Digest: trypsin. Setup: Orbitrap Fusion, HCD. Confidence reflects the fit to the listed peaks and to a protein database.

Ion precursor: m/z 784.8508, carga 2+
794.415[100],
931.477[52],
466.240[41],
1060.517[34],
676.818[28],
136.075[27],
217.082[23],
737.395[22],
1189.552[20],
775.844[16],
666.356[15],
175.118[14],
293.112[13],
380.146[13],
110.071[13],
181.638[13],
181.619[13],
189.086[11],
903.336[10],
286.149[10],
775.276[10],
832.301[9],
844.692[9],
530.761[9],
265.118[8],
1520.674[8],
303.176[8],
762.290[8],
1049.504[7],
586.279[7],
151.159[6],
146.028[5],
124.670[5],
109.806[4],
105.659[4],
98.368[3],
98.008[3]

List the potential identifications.
SEYEEHGASYIQR (99%)

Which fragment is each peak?
y1 = 175.118; y2 = 303.176; y5 = 666.356; y6 = 737.395; y7 = 794.415; y8 = 931.477; y8^2 = 466.240; y9 = 1060.517; y9^2 = 530.761; y10 = 1189.552; y11^2 = 676.818; b2 = 217.082; b3 = 380.146; b6 = 775.276; b7 = 832.301; b8 = 903.336; y2-17 = 286.149; y10-18^2 = 586.279; a2 = 189.086; p-18^2 = 775.844; internal EY-28 = 265.118; internal EY = 293.112; immonium H = 110.071; immonium Y = 136.075

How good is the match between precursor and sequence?
The calculated value is m/z 784.8524, and the resulting error is -2.1 ppm.

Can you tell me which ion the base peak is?
The peak at m/z 794.415 belongs to y7, i.e. the last 7 residues (GASYIQR), charge 1+.